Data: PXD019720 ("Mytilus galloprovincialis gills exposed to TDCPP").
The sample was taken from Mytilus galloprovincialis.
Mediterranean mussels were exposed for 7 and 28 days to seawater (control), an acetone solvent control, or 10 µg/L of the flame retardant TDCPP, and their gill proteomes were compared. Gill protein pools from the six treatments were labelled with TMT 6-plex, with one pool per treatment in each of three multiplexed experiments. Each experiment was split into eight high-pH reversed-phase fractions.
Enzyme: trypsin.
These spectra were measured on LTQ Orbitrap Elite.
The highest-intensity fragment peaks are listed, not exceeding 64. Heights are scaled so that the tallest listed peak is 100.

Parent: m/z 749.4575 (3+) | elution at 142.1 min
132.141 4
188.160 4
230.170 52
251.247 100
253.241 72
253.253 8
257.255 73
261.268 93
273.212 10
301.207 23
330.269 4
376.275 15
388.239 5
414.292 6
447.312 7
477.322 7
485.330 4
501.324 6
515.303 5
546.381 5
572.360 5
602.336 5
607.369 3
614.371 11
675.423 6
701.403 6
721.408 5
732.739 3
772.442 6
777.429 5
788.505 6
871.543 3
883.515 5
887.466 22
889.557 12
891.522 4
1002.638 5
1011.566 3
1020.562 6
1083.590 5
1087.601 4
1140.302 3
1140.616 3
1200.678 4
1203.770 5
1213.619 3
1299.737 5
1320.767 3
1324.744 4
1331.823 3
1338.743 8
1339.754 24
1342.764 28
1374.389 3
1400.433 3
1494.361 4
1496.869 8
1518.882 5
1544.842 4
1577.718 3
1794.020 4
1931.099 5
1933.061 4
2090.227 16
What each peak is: 230.17 -> whole tag, 273.21 -> a1, 301.21 -> b1, 376.28 -> y1, 388.24 -> b2, 447.31 -> y2, 501.32 -> b3, 546.38 -> y3, 572.36 -> b4, 675.42 -> y4, 701.40 -> b5, 772.44 -> b6, 788.51 -> y5, 871.54 -> y6-H2O, 887.47 -> b7, 889.56 -> y6, 891.52 -> b13-H2O++, 1002.64 -> y7
Proposed peptide: (+229.16)-ASLAEADK(+229.16)ITLEVAK(+229.16) 0.99
Modifications: a TMT 6/10/11-plex tag on the N-terminus, a TMT 6/10/11-plex tag on K8 and a TMT 6/10/11-plex tag on K15
Chemical formula: C92[13C]12H179N20[15N]3O30
Calculated mass: 2245.3502 Da
Mass error: +0.2 ppm
Explained intensity: 25%
Backbone bonds with an ion: 14 of 14
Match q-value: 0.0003
Neutral mass: 2245.351 Da
Order taken from the database: none